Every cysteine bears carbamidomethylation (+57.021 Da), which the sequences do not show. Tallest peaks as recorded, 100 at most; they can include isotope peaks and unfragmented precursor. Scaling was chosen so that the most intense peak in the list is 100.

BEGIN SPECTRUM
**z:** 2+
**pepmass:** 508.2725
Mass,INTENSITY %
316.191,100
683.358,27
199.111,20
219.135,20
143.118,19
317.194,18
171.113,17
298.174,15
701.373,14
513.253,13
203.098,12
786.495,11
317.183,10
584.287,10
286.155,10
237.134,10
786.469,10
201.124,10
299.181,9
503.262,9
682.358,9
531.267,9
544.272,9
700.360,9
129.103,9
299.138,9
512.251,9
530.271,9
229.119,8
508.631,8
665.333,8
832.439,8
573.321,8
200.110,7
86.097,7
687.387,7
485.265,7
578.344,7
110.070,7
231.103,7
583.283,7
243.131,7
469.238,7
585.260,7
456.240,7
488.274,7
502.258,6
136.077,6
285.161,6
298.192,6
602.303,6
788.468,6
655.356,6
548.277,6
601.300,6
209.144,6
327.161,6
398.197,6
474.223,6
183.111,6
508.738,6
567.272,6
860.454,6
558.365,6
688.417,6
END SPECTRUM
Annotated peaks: y2+ at 219.135, y3+ at 316.191, y6+ at 573.321, b2+ at 171.113, b3+ at 285.161, b6+ at 544.272, b7+ at 601.300, b8+ at 700.360, y2-H2O+ at 201.124, y3-H2O+ at 298.174, b7-H2O+ at 583.283, b8-H2O+ at 682.358, a2+ at 143.118, y3+ isotope at 317.194
Best hit: AVNSATGVPTV
Assignment confidence: high
Modifications: none | Formula: C43H74N12O16 | Theoretical neutral mass: 1014.5346 Da | Neutral mass: 1014.530 Da | Order not shown by the fragments: A1-V2, S4-A5, T10-V11

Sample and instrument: The sample derives from Homo sapiens. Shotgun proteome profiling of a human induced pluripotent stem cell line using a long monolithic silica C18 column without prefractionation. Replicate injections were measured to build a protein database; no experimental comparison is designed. Recorded for this sample: material: induced pluripotent stem cells; strain: 32R1-P32. The proteins were cleaved with trypsin. MS instrument: TripleTOF 5600.